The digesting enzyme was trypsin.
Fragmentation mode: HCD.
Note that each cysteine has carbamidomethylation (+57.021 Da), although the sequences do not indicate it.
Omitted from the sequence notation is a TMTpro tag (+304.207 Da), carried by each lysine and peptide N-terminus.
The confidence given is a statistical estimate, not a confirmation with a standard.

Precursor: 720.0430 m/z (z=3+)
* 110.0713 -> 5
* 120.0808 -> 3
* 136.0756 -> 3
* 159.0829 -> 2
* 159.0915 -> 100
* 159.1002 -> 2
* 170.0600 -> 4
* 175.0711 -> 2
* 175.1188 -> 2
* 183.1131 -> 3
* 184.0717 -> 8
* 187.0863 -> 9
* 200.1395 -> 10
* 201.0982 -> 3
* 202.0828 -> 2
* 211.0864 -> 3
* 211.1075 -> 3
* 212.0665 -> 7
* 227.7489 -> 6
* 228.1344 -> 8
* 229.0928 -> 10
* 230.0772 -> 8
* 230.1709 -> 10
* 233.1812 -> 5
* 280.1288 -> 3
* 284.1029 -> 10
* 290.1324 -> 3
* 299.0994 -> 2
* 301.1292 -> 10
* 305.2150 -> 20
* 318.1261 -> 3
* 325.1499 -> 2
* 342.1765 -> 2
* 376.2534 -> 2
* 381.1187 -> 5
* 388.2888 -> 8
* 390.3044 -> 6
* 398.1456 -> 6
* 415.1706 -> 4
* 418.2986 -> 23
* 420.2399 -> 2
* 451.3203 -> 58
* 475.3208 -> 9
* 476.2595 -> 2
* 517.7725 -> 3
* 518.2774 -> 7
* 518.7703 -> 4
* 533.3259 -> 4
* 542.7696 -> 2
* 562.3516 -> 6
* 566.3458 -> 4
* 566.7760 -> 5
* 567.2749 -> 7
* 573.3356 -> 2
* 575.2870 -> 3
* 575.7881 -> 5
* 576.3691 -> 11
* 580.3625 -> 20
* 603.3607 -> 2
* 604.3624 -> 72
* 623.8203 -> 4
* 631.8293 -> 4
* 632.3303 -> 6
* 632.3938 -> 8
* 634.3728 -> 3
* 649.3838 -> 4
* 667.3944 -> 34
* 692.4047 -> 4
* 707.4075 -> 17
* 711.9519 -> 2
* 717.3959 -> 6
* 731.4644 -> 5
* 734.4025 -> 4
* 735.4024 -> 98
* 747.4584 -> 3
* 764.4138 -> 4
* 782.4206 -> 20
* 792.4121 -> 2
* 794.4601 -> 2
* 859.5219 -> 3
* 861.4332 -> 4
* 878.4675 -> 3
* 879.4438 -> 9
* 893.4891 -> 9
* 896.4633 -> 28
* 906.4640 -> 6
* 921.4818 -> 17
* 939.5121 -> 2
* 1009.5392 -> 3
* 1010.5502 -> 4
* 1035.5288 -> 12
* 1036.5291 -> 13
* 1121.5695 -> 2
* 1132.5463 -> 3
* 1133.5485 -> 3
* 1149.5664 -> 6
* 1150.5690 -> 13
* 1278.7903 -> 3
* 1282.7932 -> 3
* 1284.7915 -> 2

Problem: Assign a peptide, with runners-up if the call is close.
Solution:
- LGEMWNNLNDSEK	99%

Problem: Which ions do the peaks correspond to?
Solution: imm(W) = 159.0915 | NL-CO internal = 200.1395 | NN-CO internal = 201.0982 | ND-CO internal = 202.0828 | NL internal = 228.1344 | NN internal = 229.0928 | ND internal = 230.0772 | MW-CO internal = 290.1324 | WN internal = 301.1292 | intact tag = 305.2150 | MW internal = 318.1261 | NNL internal = 342.1765 | a1 = 390.3044 | WNN internal = 415.1706 | b1 = 418.2986 | y1 = 451.3203 | b2 = 475.3208 | y2-H2O = 562.3516 | a3 = 576.3691 | y2 = 580.3625 | b3 = 604.3624 | y3-H2O = 649.3838 | y3 = 667.3944 | a4 = 707.4075 | b4-H2O = 717.3959 | b4 = 735.4024 | y4-H2O = 764.4138 | y4 = 782.4206 | y5-NH3 = 879.4438 | a5 = 893.4891 | y5 = 896.4633 | b5 = 921.4818 | y6 = 1009.5392 | b6 = 1035.5288 | b6 iso1 = 1036.5291 | a7 = 1121.5695 | b7-NH3 = 1132.5463 | b7-NH3 iso1 = 1133.5485 | b7 = 1149.5664

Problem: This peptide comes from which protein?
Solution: High mobility group protein B3 (HMGB3, O15347), residues 127 to 139.